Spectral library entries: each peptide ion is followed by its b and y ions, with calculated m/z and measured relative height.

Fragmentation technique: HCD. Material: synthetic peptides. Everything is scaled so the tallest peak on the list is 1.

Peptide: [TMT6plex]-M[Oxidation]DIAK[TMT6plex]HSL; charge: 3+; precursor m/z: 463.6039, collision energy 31
mz:110.071, rel:0.57, ann:imm. H; mz:132.102, rel:0.06, ann:y1; mz:219.134, rel:0.19, ann:y2; mz:356.193, rel:0.18, ann:y3; mz:357.229, rel:0.04, ann:y4^2; mz:392.748, rel:0.04, ann:y5^2
mz:449.290, rel:0.25, ann:y6^2; mz:492.233, rel:0.27, ann:b2; mz:506.803, rel:0.04, ann:y7^2; mz:517.309, rel:1.00, ann:b5^2; mz:585.839, rel:0.14, ann:b6^2; mz:605.317, rel:0.07, ann:b3
mz:676.354, rel:0.04, ann:b4; mz:713.451, rel:0.10, ann:y4; mz:784.488, rel:0.06, ann:y5

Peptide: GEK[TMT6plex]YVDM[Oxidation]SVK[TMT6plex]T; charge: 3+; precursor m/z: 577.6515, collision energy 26
mz:120.066, rel:0.02, ann:y1; mz:187.071, rel:0.04, ann:b2; mz:272.668, rel:0.04, ann:b3^2; mz:354.200, rel:0.04, ann:b4^2; mz:403.734, rel:0.18, ann:b5^2; mz:405.733, rel:0.08, ann:y5^2
mz:461.248, rel:0.16, ann:b6^2; mz:463.247, rel:0.07, ann:y6^2; mz:477.323, rel:1.00, ann:y2; mz:512.781, rel:0.02, ann:y7^2; mz:534.765, rel:0.15, ann:b7^2; mz:544.329, rel:0.40, ann:b3
mz:576.392, rel:0.34, ann:y3; mz:594.313, rel:0.02, ann:y8^2; mz:627.815, rel:0.05, ann:b9^2; mz:663.424, rel:0.53, ann:y4; mz:707.393, rel:0.36, ann:b4; mz:772.942, rel:0.03, ann:y9^2
mz:806.461, rel:0.38, ann:b5; mz:810.459, rel:0.19, ann:y5; mz:921.488, rel:0.16, ann:b6; mz:925.486, rel:0.51, ann:y6; mz:1024.555, rel:0.04, ann:y7

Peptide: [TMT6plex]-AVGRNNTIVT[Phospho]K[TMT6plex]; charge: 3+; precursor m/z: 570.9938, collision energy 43
mz:301.207, rel:0.30, ann:b1; mz:307.203, rel:0.14, ann:b4^2; mz:364.224, rel:0.08, ann:b5^2; mz:376.276, rel:1.00, ann:y1; mz:400.276, rel:0.29, ann:b2; mz:421.246, rel:0.11, ann:b6^2
mz:457.297, rel:0.20, ann:b3; mz:471.770, rel:0.24, ann:b7^2; mz:528.312, rel:0.21, ann:b8^2; mz:577.846, rel:0.13, ann:b9^2; mz:613.398, rel:0.05, ann:b4; mz:727.441, rel:0.06, ann:b5
mz:942.532, rel:0.06, ann:b7

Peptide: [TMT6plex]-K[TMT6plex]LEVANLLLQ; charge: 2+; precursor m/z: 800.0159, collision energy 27
mz:147.076, rel:0.01, ann:y1; mz:260.160, rel:0.03, ann:y2; mz:500.334, rel:0.02, ann:b5^2; mz:557.355, rel:0.10, ann:b6^2; mz:613.897, rel:0.48, ann:b7^2; mz:670.439, rel:1.00, ann:b8^2
mz:726.981, rel:0.79, ann:b9^2; mz:928.623, rel:0.01, ann:b4; mz:999.660, rel:0.01, ann:b5; mz:1113.703, rel:0.01, ann:b6; mz:1226.787, rel:0.02, ann:b7; mz:1339.871, rel:0.02, ann:b8

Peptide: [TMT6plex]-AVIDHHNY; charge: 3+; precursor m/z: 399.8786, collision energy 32
mz:182.081, rel:0.28, ann:y1; mz:285.625, rel:0.01, ann:y4^2; mz:296.124, rel:0.03, ann:y2; mz:301.207, rel:0.56, ann:b1; mz:383.226, rel:0.06, ann:b5^2; mz:400.276, rel:1.00, ann:b2
mz:433.183, rel:0.14, ann:y3; mz:451.756, rel:0.12, ann:b6^2; mz:508.777, rel:0.10, ann:b7^2; mz:513.360, rel:0.14, ann:b3; mz:570.242, rel:0.05, ann:y4; mz:628.387, rel:0.78, ann:b4
mz:685.269, rel:0.06, ann:y5; mz:765.446, rel:0.58, ann:b5

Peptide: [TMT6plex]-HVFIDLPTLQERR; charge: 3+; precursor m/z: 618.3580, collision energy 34
mz:166.114, rel:0.20, ann:y2^2; mz:175.119, rel:0.14, ann:y1; mz:307.187, rel:0.04, ann:b3^2; mz:331.220, rel:0.06, ann:y2; mz:351.206, rel:0.01, ann:y5^2; mz:363.729, rel:0.01, ann:b4^2
mz:367.229, rel:0.15, ann:b1; mz:421.242, rel:0.24, ann:b5^2; mz:450.257, rel:0.16, ann:y7^2; mz:460.263, rel:0.02, ann:y3; mz:466.298, rel:0.15, ann:b2; mz:477.784, rel:0.02, ann:b6^2
mz:506.799, rel:1.00, ann:y8^2; mz:564.312, rel:0.02, ann:y9^2; mz:588.321, rel:0.02, ann:y4; mz:613.366, rel:0.14, ann:b3; mz:620.854, rel:0.01, ann:y10^2; mz:633.376, rel:0.01, ann:b9^2
mz:694.388, rel:0.06, ann:y11^2; mz:701.405, rel:0.02, ann:y5; mz:726.450, rel:0.03, ann:b4; mz:743.922, rel:0.07, ann:y12^2; mz:802.453, rel:0.02, ann:y6; mz:839.978, rel:0.04, ann:b12^2
mz:841.477, rel:0.42, ann:b5; mz:899.506, rel:0.05, ann:y7; mz:954.561, rel:0.05, ann:b6; mz:1012.590, rel:0.02, ann:y8; mz:1522.847, rel:0.01, ann:b11